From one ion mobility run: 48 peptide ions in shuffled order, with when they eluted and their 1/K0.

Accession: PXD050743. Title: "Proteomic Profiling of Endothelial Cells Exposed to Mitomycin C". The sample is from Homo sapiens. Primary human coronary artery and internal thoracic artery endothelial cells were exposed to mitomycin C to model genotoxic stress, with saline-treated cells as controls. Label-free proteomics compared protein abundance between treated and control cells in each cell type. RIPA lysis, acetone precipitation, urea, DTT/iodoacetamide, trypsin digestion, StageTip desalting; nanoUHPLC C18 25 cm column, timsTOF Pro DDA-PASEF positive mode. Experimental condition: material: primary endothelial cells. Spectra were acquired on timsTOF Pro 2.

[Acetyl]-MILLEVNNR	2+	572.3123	59.9	0.912
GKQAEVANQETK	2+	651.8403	5.7	0.932
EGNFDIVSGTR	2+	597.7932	23.5	0.888
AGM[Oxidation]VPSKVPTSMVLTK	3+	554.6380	26.8	0.793
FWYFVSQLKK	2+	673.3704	43.8	0.992
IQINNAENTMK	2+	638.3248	15.8	0.970
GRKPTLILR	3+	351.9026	13.2	0.726
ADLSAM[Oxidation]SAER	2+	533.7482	8.7	0.848
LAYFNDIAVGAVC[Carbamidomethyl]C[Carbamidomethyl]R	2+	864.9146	45.5	1.096
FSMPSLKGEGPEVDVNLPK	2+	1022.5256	46.0	1.180
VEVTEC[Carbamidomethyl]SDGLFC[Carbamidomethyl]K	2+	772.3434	27.7	1.032
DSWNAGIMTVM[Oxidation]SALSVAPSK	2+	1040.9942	55.8	1.202
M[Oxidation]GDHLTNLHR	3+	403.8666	8.1	0.703
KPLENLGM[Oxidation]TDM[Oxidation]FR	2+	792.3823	20.8	1.032
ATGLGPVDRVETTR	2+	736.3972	18.2	1.051
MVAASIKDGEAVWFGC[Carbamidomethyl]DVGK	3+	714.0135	43.0	0.975
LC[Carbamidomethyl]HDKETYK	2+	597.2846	5.6	0.891
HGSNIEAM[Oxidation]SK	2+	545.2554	5.5	0.864
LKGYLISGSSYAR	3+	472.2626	22.0	0.832
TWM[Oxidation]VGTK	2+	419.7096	13.5	0.747
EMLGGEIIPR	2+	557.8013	34.9	0.867
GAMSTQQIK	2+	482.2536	9.3	0.841
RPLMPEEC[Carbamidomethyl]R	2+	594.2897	11.5	0.914
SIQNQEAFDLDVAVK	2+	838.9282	39.8	1.073
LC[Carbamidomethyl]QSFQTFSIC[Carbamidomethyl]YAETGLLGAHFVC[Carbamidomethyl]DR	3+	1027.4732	58.6	1.206
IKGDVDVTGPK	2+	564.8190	10.8	0.902
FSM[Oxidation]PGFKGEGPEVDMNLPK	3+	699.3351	36.2	0.846
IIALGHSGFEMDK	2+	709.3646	31.0	1.007
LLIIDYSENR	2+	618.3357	36.4	0.931
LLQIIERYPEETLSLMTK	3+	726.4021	55.7	0.900
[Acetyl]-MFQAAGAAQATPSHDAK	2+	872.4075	25.9	1.178
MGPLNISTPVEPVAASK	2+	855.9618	42.3	1.091
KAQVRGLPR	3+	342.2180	5.5	0.682
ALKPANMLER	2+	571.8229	18.2	0.919
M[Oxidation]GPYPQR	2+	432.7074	7.6	0.759
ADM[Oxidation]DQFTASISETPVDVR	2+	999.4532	36.3	1.150
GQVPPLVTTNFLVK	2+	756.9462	51.8	1.034
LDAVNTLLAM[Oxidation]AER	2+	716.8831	46.4	0.983
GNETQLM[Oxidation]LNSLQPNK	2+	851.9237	40.6	1.136
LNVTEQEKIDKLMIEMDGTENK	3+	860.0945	40.2	1.010
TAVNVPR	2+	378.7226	11.1	0.717
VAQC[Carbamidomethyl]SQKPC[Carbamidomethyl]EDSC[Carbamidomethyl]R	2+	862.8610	5.9	1.067
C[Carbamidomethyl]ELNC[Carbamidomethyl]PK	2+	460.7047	8.1	0.831
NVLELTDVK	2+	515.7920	22.7	0.832
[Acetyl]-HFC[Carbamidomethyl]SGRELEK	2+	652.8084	17.5	0.954
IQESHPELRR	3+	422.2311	7.8	0.734
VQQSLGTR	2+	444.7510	7.5	0.792
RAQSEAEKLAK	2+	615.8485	6.3	0.977